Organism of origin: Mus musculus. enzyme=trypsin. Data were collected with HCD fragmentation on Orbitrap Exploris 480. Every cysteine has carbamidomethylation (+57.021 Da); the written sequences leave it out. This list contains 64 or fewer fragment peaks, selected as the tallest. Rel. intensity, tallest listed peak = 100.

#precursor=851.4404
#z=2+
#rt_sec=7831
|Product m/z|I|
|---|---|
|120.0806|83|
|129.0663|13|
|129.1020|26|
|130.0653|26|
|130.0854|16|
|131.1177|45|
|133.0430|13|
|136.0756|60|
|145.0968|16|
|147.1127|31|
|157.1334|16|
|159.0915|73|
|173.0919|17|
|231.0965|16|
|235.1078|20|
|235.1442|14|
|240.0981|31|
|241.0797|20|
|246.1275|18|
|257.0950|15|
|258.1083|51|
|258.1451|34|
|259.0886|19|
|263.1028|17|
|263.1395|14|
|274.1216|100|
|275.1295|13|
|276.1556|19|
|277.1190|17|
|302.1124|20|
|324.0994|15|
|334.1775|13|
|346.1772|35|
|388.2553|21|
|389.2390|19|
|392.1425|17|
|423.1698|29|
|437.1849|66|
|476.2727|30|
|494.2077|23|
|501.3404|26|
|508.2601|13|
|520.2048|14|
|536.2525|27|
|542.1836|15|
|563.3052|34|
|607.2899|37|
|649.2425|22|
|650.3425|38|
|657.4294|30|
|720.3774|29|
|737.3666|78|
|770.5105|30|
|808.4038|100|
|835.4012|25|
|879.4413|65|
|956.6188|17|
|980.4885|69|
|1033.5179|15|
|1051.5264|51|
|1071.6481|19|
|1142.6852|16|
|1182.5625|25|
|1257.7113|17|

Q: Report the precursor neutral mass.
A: 1700.866 Da, the result of (m/z minus 1.00728) times 2.

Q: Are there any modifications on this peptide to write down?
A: None to report.

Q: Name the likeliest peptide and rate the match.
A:
1. EEWDADSVLGVLLQK (prob. 0.99)

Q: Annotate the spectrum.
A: 159.0915: Imm-W, 258.1451: y2-NH3, 147.1127: y1, 657.4294: y6, 770.5105: y7, 501.3404: y4, 129.1020: y1-H2O, 388.2553: y3, 241.0797: b2-H2O, 259.0886: b2, 1071.6481: y10, 956.6188: y9, 1257.7113: y12, 130.0854: y1-NH3, 1142.6852: y11, 231.0965: a2, 542.1836: b4-H2O
Probably mixed in: LCYVALDFEQEMATAASSSSLEK (3+, m/z 850.73): 274.1216: b2, 276.1556: y2, 389.2390: y3, 437.1849: b3, 476.2727: y4, 536.2525: b4, 563.3052: y5, 607.2899: b5, 720.3774: b6, 737.3666: y7, 808.4038: y8, 835.4012: b7, 879.4413: y9, 980.4885: y10, 1051.5264: y11, 1182.5625: y12